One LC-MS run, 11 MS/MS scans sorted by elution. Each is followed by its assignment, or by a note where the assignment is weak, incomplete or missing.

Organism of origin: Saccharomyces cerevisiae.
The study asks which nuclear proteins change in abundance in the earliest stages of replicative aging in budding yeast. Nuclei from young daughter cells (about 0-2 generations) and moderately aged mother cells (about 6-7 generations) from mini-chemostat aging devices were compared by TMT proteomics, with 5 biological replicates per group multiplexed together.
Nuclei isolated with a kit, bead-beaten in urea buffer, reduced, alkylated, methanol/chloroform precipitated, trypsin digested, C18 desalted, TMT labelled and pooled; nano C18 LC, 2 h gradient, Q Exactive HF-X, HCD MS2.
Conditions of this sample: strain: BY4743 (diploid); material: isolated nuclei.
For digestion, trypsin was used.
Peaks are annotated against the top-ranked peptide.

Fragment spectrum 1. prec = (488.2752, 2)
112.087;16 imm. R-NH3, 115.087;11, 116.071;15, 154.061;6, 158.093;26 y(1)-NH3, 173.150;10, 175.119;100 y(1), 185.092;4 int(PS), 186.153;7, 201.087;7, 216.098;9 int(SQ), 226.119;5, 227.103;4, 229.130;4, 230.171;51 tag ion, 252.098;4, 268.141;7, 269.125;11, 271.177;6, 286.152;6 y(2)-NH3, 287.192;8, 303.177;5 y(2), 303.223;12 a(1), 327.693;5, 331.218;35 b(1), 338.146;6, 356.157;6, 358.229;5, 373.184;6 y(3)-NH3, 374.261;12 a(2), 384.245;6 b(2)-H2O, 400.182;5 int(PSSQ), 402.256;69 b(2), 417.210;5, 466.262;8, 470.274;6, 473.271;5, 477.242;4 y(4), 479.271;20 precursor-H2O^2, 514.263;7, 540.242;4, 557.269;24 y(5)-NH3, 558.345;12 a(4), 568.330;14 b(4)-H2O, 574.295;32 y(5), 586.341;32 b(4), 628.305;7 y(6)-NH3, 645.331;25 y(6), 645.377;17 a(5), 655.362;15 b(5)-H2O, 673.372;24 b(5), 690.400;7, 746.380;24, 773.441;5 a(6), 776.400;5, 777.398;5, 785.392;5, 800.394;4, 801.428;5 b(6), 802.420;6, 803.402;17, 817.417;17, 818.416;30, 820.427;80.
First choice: [+229.1629]-TAPSSQR
How sure: 99%

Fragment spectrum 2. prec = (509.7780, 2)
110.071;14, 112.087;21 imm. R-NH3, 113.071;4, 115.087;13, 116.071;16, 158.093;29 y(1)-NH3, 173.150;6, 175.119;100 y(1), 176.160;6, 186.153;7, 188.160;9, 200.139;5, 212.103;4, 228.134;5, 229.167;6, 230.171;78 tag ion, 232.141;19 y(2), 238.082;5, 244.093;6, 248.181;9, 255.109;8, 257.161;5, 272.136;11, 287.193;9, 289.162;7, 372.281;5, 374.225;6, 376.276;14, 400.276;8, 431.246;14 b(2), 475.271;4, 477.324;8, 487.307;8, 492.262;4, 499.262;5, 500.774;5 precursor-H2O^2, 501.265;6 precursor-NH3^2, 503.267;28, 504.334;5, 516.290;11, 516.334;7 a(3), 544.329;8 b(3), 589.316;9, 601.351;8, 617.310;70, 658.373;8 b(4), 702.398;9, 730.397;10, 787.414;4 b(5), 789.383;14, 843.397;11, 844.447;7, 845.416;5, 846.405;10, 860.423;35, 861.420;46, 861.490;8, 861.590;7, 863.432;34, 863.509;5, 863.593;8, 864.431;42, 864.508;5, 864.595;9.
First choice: [+229.1629]-SNINEGR
How sure: 95%

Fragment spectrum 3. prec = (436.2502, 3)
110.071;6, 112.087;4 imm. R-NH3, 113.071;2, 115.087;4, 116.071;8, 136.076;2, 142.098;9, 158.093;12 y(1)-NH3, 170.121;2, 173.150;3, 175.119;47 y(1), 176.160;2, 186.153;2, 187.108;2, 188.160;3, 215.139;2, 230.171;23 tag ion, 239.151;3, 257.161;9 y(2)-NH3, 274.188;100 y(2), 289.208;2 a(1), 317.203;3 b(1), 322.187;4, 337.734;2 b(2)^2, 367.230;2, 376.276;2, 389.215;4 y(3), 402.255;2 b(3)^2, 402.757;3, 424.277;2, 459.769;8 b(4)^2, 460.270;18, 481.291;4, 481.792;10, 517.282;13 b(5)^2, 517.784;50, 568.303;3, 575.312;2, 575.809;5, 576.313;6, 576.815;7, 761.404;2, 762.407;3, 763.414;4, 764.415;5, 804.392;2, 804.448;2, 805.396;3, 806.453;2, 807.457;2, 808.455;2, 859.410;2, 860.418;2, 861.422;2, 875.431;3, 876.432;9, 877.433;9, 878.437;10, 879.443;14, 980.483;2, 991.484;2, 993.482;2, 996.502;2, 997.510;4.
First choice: [+229.1629]-SK[+229.1629]EDDVR
How sure: 99%

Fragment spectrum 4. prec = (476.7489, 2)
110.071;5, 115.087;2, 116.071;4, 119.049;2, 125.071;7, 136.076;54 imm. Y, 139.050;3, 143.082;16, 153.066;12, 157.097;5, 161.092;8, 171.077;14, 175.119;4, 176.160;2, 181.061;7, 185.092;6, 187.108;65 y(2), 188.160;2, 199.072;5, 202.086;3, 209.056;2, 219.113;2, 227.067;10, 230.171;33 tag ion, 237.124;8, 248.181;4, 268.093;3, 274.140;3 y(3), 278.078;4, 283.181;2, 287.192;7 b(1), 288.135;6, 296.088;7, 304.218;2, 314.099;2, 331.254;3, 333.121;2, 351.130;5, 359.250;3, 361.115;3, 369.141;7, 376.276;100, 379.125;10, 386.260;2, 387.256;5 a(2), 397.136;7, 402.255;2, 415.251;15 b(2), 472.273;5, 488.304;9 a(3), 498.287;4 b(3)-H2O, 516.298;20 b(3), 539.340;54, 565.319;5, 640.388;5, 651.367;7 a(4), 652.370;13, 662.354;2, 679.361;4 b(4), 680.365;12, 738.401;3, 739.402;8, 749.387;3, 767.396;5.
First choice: [+229.1629]-GQTYSPA
How sure: 95%

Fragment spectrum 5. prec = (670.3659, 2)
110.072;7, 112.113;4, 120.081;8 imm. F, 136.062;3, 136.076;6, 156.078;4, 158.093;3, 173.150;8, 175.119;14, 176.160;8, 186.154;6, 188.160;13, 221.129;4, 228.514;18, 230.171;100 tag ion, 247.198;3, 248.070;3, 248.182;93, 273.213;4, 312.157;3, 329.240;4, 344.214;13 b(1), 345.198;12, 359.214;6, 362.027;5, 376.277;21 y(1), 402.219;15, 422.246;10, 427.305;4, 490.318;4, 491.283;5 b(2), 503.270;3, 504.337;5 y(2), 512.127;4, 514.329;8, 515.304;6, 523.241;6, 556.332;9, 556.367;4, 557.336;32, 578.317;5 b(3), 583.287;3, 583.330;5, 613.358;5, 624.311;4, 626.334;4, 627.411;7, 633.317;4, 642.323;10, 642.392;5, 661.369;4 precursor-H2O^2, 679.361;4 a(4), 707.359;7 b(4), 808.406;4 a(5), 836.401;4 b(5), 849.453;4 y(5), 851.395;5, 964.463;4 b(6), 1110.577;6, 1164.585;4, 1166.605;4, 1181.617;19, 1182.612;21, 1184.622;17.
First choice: [+229.1629]-NFSEEQK[+229.1629]
How sure: 70%

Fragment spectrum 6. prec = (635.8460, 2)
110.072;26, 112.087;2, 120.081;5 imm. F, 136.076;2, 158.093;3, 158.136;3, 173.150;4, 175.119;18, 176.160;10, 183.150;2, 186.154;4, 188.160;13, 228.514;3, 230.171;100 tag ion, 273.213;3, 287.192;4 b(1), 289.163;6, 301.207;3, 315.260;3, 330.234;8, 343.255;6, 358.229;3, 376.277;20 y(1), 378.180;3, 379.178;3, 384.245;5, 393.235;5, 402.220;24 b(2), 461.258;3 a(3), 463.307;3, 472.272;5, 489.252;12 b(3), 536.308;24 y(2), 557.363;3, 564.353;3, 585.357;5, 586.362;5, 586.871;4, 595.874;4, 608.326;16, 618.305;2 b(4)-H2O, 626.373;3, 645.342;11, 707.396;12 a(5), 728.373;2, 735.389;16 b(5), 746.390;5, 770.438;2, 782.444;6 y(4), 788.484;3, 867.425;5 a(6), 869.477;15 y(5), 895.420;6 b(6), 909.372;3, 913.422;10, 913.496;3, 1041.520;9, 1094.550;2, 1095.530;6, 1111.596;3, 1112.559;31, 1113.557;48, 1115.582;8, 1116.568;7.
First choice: [+229.1629]-GDSFVC[+57.0215]K[+229.1629]
How sure: 95%

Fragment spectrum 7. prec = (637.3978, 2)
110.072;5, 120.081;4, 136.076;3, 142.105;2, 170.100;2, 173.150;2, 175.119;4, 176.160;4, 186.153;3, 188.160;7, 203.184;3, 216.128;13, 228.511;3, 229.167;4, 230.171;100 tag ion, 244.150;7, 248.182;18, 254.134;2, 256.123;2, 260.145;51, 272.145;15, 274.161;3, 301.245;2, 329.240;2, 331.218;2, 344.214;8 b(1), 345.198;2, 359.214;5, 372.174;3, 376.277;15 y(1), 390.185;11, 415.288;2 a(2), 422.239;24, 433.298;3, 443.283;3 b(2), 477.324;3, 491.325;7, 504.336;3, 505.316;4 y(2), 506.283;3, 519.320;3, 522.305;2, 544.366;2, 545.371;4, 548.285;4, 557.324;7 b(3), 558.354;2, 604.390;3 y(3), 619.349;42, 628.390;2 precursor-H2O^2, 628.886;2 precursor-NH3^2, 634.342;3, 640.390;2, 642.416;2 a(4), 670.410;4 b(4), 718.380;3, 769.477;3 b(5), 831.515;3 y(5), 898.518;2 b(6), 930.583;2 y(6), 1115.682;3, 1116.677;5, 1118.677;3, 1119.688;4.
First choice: [+229.1629]-NVNIVEK[+229.1629]
How sure: 70%

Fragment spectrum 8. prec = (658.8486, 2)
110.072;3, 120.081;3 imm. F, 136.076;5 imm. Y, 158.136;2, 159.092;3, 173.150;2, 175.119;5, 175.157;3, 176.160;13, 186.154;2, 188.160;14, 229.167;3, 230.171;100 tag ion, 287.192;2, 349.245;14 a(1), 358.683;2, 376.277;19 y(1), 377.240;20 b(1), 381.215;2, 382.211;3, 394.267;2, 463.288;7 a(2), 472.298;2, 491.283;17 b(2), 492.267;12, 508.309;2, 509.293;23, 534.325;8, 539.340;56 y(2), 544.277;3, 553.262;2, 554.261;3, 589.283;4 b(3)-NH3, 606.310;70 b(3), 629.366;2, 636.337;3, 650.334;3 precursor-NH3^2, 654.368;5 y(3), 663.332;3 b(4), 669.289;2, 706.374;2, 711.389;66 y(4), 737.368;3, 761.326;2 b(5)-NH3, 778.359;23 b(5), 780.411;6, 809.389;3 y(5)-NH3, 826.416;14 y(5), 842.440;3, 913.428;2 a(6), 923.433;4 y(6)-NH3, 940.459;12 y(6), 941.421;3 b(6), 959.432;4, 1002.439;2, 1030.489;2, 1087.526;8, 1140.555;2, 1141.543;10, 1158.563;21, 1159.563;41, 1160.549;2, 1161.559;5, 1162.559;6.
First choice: [+229.1629]-FNN[+0.9840]GDYK[+229.1629]
How sure: 99%

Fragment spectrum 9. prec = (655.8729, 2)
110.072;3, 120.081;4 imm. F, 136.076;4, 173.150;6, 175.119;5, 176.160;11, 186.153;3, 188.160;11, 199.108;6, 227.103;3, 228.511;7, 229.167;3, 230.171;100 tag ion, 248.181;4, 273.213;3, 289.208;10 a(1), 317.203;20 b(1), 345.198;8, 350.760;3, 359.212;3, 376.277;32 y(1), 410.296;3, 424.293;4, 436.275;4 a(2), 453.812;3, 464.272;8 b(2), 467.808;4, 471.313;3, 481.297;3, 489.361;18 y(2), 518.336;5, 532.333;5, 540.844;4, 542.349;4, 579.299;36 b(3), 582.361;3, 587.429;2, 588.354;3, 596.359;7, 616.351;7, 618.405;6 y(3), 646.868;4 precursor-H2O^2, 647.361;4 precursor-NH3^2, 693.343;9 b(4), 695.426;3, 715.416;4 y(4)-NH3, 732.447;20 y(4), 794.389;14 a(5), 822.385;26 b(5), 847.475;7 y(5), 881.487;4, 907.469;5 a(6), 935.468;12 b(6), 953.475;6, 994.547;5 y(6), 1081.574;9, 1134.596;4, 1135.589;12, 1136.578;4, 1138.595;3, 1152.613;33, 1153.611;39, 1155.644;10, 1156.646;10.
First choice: [+229.1629]-SFDNELK[+229.1629]
How sure: 99%

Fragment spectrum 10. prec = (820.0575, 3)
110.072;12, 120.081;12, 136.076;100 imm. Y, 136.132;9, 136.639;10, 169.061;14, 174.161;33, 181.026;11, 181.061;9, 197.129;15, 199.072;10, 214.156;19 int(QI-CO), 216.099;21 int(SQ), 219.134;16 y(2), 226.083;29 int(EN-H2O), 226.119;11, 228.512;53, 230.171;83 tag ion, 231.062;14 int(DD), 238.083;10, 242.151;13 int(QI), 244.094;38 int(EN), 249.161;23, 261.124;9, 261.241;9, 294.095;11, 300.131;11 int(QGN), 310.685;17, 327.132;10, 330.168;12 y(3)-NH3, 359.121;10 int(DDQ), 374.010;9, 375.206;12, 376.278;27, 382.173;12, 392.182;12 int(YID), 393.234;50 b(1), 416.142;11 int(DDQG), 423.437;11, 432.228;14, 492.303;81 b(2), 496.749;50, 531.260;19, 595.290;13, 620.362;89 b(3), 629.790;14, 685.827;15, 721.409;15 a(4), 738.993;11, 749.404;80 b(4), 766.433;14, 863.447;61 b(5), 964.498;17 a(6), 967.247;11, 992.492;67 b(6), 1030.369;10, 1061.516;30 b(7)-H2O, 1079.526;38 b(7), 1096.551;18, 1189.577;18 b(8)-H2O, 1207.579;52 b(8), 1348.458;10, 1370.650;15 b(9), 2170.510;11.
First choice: [+229.1629]-YVQENESQYIDDQGNVQIS
How sure: 99%

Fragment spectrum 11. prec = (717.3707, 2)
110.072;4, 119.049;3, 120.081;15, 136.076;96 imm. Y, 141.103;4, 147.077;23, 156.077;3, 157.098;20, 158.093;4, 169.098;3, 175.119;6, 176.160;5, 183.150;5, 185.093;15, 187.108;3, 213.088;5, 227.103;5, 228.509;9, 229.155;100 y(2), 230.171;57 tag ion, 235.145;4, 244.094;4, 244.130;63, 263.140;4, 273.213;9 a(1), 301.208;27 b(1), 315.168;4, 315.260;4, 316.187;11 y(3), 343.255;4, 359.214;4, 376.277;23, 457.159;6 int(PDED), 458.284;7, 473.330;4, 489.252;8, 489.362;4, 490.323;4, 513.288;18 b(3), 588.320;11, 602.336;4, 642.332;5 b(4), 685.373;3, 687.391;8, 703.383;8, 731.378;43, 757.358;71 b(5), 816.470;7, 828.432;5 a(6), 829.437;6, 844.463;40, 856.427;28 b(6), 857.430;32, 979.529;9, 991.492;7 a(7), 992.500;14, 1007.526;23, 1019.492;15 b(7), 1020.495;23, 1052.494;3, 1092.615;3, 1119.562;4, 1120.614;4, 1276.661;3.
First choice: [+229.1629]-APDEDVYVSPL
How sure: 99%